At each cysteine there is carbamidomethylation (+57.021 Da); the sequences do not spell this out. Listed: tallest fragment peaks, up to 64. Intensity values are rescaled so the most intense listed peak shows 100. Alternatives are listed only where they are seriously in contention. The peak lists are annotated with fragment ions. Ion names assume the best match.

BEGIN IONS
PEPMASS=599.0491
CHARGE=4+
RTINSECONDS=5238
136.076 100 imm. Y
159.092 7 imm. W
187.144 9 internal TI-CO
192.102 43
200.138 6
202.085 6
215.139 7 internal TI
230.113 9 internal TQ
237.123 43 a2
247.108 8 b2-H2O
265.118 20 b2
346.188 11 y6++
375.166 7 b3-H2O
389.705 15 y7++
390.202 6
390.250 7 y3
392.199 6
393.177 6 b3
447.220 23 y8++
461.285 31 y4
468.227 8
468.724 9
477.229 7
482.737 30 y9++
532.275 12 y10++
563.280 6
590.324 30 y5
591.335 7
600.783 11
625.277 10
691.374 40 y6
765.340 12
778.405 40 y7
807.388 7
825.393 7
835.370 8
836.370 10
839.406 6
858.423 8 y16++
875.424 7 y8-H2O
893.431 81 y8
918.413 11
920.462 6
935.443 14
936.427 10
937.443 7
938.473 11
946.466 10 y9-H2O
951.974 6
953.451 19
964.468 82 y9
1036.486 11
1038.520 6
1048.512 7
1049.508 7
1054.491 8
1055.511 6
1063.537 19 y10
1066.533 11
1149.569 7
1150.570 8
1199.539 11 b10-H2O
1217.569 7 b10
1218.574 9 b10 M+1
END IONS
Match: YTQVWSHDVTIVAN(+0.98)STEASRK
Chance of being right: 99%
Lower-ranked matches: none
Modifications: deamidation on N14 | Molecular formula: C104H161N29O36 | Precursor mass error: +0.6 ppm

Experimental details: Proteins were cut into peptides with trypsin. Instrument and fragmentation method: Orbitrap Fusion, HCD.